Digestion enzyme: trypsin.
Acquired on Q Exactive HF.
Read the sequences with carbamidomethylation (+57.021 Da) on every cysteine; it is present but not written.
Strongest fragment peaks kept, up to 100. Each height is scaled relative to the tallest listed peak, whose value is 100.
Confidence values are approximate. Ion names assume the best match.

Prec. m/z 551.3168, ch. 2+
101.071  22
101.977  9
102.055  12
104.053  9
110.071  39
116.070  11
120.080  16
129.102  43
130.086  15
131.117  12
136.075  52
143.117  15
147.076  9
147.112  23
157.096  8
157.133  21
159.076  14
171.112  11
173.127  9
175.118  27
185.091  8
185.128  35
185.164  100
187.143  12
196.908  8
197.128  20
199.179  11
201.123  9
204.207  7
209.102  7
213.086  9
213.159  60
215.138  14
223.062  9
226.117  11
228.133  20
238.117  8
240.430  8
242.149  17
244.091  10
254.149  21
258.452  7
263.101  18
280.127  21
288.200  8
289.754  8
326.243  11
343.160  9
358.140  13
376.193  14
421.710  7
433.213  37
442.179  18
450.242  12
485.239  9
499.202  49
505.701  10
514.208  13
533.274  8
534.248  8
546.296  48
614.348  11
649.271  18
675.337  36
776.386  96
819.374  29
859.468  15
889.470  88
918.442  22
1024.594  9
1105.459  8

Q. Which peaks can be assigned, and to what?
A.
| m/z | ion |
|---|---|
| 175.118 | y1 |
| 376.193 | y3 |
| 433.213 | y4 |
| 546.296 | y5 |
| 675.337 | y6 |
| 776.386 | y7 |
| 889.470 | y8 |
| 213.159 | b2 |
| 326.243 | b3 |
| 185.164 | a2 |
| 102.055 | imm(E) |

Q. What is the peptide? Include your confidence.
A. LVITELGSNR
Conf.: secure

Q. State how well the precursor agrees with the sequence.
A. The error is +0.1 ppm relative to the theoretical m/z of 551.3168.

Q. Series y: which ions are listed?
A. y1, y3, y4, y5, y6, y7 and y8.